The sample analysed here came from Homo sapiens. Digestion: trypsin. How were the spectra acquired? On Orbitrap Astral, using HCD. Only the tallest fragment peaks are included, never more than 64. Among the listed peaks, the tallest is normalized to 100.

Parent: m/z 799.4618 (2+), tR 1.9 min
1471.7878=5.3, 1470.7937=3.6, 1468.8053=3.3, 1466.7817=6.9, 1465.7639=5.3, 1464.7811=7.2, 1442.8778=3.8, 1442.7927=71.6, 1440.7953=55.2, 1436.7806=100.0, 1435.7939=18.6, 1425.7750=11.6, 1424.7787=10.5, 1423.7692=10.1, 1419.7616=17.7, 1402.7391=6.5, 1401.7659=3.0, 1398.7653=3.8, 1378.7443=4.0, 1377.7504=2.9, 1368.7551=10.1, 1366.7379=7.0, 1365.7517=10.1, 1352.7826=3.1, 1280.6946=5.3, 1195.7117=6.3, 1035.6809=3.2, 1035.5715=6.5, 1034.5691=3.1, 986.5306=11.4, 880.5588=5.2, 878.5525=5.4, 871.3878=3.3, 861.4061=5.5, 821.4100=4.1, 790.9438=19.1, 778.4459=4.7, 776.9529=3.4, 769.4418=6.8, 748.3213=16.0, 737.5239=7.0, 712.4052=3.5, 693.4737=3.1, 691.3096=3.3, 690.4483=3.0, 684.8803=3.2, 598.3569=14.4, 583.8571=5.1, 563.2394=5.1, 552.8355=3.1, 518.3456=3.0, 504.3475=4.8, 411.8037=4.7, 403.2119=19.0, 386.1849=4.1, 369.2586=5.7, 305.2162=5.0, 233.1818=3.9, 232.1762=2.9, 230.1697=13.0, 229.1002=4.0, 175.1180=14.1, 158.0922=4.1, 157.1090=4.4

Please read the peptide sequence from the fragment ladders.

Precursor: m/z 799.4618; charge: 2+; neutral mass: 1596.909 Da.

y series, reading in from the C-terminus, initial value water plus a proton (19.018):
y1 175.1180: +156.1002 = R
y3 403.2119: +228.0939 = a gap that may be D + L/I, or E + V, or M + P, or N + N (this step gives no order)
y4 563.2394: +160.0275 = C(+57.02)
y5 691.3096: +128.0702 = Q
y6 748.3213: +57.0117 = G
y7 861.4061: +113.0848 = L/I
What is left from the last y ion to MH+: 736.51 = K(+304.21) with the terminal +304.21

From a start of one proton (1.007), the b ions read from the N-terminal end:
b1 737.5239: +736.5166 = K(+304.21) with the terminal +304.21
b? 1035.6809: +298.1570 = an unread stretch
b? 1195.7117: +160.0308 = C(+57.02)
Last b -> MH+ - H2O (whole peptide): 384.19 = an unread stretch

Putting the steps together: [TMTpro]-K[TMTpro]LGQC[Carbamidomethyl]{228.0939}R. This is not a full sequence. Leu and Ile weigh the same, so both are written L.

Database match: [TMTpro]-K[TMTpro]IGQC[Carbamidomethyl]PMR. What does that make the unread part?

Gap 228.0939 -> PM (228.093)
Its calculated mass is 1596.909 Da, and the precursor gives 1596.909.

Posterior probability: 99%
Fragment annotation: {"y1-H2O": 157.1090, "y1-NH3": 158.0922, "y1": 175.1180, "intact tag": 305.2162, "y3-NH3": 386.1849, "y3": 403.2119, "b4^2+": 518.3456, "y4": 563.2394, "b5^2+": 598.3569, "y5": 691.3096, "b7^2+": 712.4052, "b1": 737.5239, "y6": 748.3213, "prec-NH3^2+": 790.9438, "y7": 861.4061, "b4": 1035.6809, "b5": 1195.7117}